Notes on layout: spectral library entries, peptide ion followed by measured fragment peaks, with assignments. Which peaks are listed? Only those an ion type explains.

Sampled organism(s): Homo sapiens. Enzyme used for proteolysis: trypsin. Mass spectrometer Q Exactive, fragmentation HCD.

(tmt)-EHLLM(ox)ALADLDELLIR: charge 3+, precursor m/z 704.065
157.134 3 internal AL-CO
175.119 19 y1
185.129 3 internal AL
191.085 6 internal M(ox)A-CO
199.181 3 internal LL-CO
201.124 2 internal DL-CO
219.080 6 internal M(ox)A
227.176 3 internal LL
229.119 4 internal DL
230.171 5 intact tag
243.135 2 internal EL
245.077 6 internal DE
248.640 12 b2++
261.127 3 internal LM(ox)
271.177 7 y2-NH3
288.204 5 y2
300.156 4 internal LAD
305.182 39 b3++
331.219 5 a1
332.165 6 internal LM(ox)A
344.146 3 internal DLD
358.162 10 internal LDE
359.214 18 b1
361.724 40 b4++
384.261 4 y3-NH3
401.288 4 y3
415.184 4 internal ADLD
426.237 2 b5-H2O++
435.242 88 b5++
468.278 13 a2
470.761 22 b6++
473.188 3 internal DLDE
496.273 100 b2
514.373 13 y4
581.362 8 a3
609.357 50 b3
620.332 2 b9++
625.404 2 y5-H2O
626.387 2 y5-NH3
643.416 31 y5
694.446 2 a4
722.442 17 b4
758.442 15 y6
805.480 5 b5-CH4SO
869.477 3 b5
871.526 25 y7
876.514 2 b6-CH4SO
940.513 2 b6
986.553 22 y8
1057.591 35 y9
1170.676 10 y10
1241.712 11 y11
1324.750 6 y12-CH4SO
Confidence: 99%

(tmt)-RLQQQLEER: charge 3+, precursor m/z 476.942
158.093 29 y1-NH3
175.119 92 y1
193.640 25 b1++
230.170 99 intact tag
287.135 10 y2-NH3
304.162 100 y2
305.697 15 b3-NH3++
378.241 16 b4++
433.204 36 y3
433.755 6 b5-NH3++
442.269 86 b5++
471.268 11 prec-NH3+++
482.329 48 b2-NH3
498.812 35 b6++
499.356 19 b2
546.288 41 y4
563.332 44 b7++
610.387 38 b3-NH3
627.414 11 b3
656.333 12 y5-H2O
657.317 19 y5-NH3
674.342 24 y5
738.447 14 b4-NH3
755.473 13 b4
785.383 16 y6-NH3
802.407 11 y6
866.506 6 b5-NH3
883.527 13 b5
930.466 6 y7
1043.542 12 y8
Confidence: 99%

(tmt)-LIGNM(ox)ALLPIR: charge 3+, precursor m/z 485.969
157.133 3 internal AL-CO
158.092 5 y1-NH3
172.072 4 internal GN
175.119 36 y1
183.149 21 internal LP-CO
185.128 2 internal AL
191.085 1 internal M(ox)A-CO
193.132 4 y3++
211.144 14 internal LP
219.080 2 internal M(ox)A
230.170 18 intact tag
271.176 9 y2-NH3
288.203 6 y2
315.260 10 a1
343.254 29 b1
367.247 3 y3-H2O
368.229 31 y3-NH3
385.256 54 y3
428.344 4 a2
456.338 23 b2
472.269 3 y8++
480.329 2 y4-H2O
481.312 7 y4-NH3
498.340 53 y4
513.360 33 b3
599.407 13 a4
611.424 41 y5
627.403 100 b4
682.460 22 y6
710.441 6 b5-CH4SO
765.500 2 y7-CH4SO
774.437 10 b5
781.478 6 b6-CH4SO
817.484 2 a6
828.450 3 b6-NH3
845.477 8 b6
Confidence: 99%

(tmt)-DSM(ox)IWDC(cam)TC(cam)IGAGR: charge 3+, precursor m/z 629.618
133.043 11 immonium C(cam)
158.092 10 y1-NH3
159.092 92 immonium W
175.119 15 y1
215.114 6 y2-NH3
230.170 21 intact tag
232.141 11 y2
234.091 1 internal C(cam)T-CO
262.085 10 internal C(cam)T
276.065 6 internal DC(cam)
286.152 2 y3-NH3
302.113 9 internal WD
303.178 7 y3
331.143 5 internal C(cam)IG
343.172 10 y4-NH3
345.197 15 b1
360.199 56 y4
404.235 2 a2
414.218 9 b2-H2O
422.116 5 internal C(cam)TC(cam)
432.229 40 b2
456.257 2 y5-NH3
473.283 32 y5
515.266 38 b3-CH4SO
561.253 5 b3-H2O
579.265 100 b3
616.288 5 y6-NH3
633.314 41 y6
664.354 28 a4
692.349 58 b4
734.361 27 y7
814.427 2 b5-CH4SO
876.386 2 y8-H2O
877.362 2 y8-NH3
878.428 6 b5
894.391 30 y8
929.457 16 b6-CH4SO
991.411 2 y9-H2O
993.453 5 b6
1009.417 30 y9
1195.497 4 y10
Confidence: 99%

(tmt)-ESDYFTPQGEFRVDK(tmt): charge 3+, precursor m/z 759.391
120.081 23 immonium F
136.076 19 immonium Y
198.124 2 internal PQ-CO
226.118 12 internal PQ
230.170 96 intact tag
283.141 9 internal PQG
331.218 22 a1
359.213 29 b1
366.130 3 internal SDY
376.276 58 y1
412.183 7 internal YFT
418.250 3 a2
446.243 10 b2
447.274 35 y5++
491.302 20 y2
502.790 2 y6-H2O++
518.272 2 internal FRVD
561.272 100 b3
590.370 23 y3
644.348 7 y9-NH3++
652.863 24 y9++
696.341 8 a4
703.385 8 y10++
724.334 53 b4
729.445 7 y4-NH3
753.390 3 prec-H2O+++
753.716 12 prec-NH3+++
776.920 7 y11++
843.409 19 a5
858.450 32 y12++
871.403 38 b5
876.513 4 y5-NH3
893.542 4 y5
944.457 9 a6
950.470 4 y14-H2O++
950.951 12 b14++
951.454 18 b14++ M+1
954.442 10 b6-H2O
959.479 9 y14++
972.453 38 b6
1062.579 4 y7-NH3
1063.588 4 y7-NH3 M+1
1079.612 2 y7
1287.689 8 y9-NH3
1304.710 24 y9
1383.626 7 b10
1405.762 3 y10
1552.820 6 y11
Confidence: 99%

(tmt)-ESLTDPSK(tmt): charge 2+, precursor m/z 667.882
230.170 43 intact tag
331.218 9 a1
359.213 17 b1
376.275 18 y1
418.249 4 a2
446.245 16 b2
463.307 4 y2
531.333 6 a3
541.318 3 b3-H2O
542.351 1 y3-H2O
559.327 11 b3
560.360 100 y3
658.875 4 prec-H2O++
660.376 6 b4
675.387 3 y4
757.395 6 b5-H2O
775.403 71 b5
959.494 1 b7
976.549 5 y7
Confidence: 99%